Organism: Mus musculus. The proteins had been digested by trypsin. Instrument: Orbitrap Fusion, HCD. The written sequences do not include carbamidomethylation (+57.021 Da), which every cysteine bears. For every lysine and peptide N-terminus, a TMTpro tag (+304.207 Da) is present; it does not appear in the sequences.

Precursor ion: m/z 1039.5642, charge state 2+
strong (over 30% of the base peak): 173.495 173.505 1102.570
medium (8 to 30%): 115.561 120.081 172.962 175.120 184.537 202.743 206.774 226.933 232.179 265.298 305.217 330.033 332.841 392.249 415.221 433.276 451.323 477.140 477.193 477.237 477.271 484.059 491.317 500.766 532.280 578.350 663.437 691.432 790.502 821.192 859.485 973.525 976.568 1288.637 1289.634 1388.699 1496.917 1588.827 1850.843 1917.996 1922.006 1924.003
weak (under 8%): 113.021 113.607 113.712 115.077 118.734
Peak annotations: 120.081 = imm. F, 175.120 = y(1)+, 305.217 = intact tag, 392.249 = b(1)+, 491.317 = b(2)+, 578.350 = b(3)+, 663.437 = a(4)+, 691.432 = b(4)+, 790.502 = b(5)+, 859.485 = y(8)+, 973.525 = y(9)+, 976.568 = b(7)+, 1102.570 = y(10)+, 1288.637 = y(12)+
Best match: SVSLVADENPFAQGALR
ID confidence: 0.99
Formula: C85[13C]7H149N23[15N]2O29
Precursor error: +0.5 ppm
Explained intensity: 31%
Backbone bonds with an ion: 9 of 16
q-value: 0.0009